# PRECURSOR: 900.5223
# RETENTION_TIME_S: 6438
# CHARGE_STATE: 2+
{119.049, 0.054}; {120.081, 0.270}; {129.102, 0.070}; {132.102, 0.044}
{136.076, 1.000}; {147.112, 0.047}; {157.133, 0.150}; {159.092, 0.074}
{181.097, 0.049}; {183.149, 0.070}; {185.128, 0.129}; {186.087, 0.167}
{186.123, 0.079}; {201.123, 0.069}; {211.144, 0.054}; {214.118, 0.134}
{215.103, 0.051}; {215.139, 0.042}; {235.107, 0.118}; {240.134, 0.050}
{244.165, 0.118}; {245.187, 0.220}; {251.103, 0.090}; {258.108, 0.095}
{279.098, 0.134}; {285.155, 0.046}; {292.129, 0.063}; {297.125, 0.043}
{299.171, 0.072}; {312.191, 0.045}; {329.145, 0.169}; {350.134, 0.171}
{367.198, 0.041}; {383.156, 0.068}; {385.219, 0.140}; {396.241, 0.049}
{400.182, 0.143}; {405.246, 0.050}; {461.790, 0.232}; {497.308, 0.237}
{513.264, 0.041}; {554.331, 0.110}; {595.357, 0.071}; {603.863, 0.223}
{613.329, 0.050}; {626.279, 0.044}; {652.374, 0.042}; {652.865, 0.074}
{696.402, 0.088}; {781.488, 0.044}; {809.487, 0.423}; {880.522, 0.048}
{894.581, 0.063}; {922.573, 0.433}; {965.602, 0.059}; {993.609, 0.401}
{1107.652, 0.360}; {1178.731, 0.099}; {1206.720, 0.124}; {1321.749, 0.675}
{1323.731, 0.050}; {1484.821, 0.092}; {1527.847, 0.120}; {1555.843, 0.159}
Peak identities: 132.102 [y1+]; 245.187 [y2+]; 385.219 [b3+]; 595.357 [b5+]; 696.402 [b6+]; 809.487 [b7+]; 922.573 [b8+]; 461.790 [b8++]; 993.609 [b9+]; 497.308 [b9++]; 1107.652 [b10+]; 554.331 [b10++]; 1206.720 [b11+]; 603.863 [b11++]; 1321.749 [b12+]; 1484.821 [b13+]; 1555.843 [b14+]; 652.374 [b12-H2O++]; 652.865 [b12-NH3++]; 201.123 [a2+]; 781.488 [a7+]; 894.581 [a8+]; 1178.731 [a11+]; 1527.847 [a14+]; 157.133 [internal-LA-CO]; 183.149 [internal-PL-CO]; 185.128 [internal-LA]; 186.087 [internal-AN]; 186.123 [internal-NV-CO]; 211.144 [internal-PL]; 214.118 [internal-NV]; 215.103 [internal-VD]; 215.139 [internal-LT]; 235.107 [internal-YA]; 251.103 [internal-DY-CO]; 279.098 [internal-DY]; 285.155 [internal-ANV]; 299.171 [internal-LAN]; 312.191 [internal-PLT]; 329.145 [internal-NVD]; 350.134 [internal-DYA]; 400.182 [internal-ANVD]; 136.076 [imm(Y)]
Leading candidate: DIRPLTLLANVDYALL
Assignment confidence: highly likely, 90%
Close rivals: none found
Elemental formula: C83H138N20O24 | Calculated monoisotopic mass: 1799.0193 Da | Error: +6.0 ppm | Bonds covered: 12 of 15 | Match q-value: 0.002 | Taxon: Drosophila melanogaster | Termini: one end was not made by the enzyme

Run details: Sample origin: Drosophila melanogaster. The proteins had been digested by trypsin. Instrument: Q Exactive (fragmentation by HCD).